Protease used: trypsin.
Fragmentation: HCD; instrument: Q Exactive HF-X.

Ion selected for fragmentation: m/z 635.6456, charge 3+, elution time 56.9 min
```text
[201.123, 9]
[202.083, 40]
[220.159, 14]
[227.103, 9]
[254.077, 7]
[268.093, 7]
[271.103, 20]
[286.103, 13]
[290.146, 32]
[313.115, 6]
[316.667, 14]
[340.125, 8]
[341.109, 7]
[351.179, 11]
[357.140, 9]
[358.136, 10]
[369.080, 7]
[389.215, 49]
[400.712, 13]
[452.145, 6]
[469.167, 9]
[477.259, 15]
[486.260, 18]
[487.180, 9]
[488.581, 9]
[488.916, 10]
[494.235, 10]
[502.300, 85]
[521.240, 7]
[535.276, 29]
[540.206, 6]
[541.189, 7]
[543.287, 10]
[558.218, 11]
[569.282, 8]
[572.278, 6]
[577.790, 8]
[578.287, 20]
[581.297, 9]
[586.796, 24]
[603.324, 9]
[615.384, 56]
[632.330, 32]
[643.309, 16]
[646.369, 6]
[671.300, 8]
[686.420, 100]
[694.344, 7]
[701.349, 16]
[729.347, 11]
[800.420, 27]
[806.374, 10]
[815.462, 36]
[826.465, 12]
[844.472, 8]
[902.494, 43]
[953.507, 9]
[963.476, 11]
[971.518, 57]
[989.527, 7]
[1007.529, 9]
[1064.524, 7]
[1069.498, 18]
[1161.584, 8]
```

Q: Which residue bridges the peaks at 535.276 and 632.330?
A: The gap equals 97.054 and corresponds to proline (P), which has a residue mass of 97.053.

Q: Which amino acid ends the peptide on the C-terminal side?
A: Arginine, R.

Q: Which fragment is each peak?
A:
201.123,b2
316.667,y5++
351.179,y6-H3PO4++
400.712,y7-H3PO4++
535.276,y4
581.297,y10-H3PO4++
632.330,y5
646.369,b6
694.344,y12-H3PO4++
701.349,y6-H3PO4
800.420,y7-H3PO4
826.465,b8-H2O
844.472,b8
963.476,y8-H3PO4
989.527,b9-H2O
1007.529,b9
1064.524,y9-H3PO4
1161.584,y10-H3PO4

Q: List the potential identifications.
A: SLSK[Label:2H(4)]PEPTYVS[Phospho]PPC[Carbamidomethyl]PR[Label:13C(6)] (confidence 99%)

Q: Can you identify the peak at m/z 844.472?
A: At m/z 844.472: b8, corresponding to the first 8 residues (SLSKPEPT), charge 1+.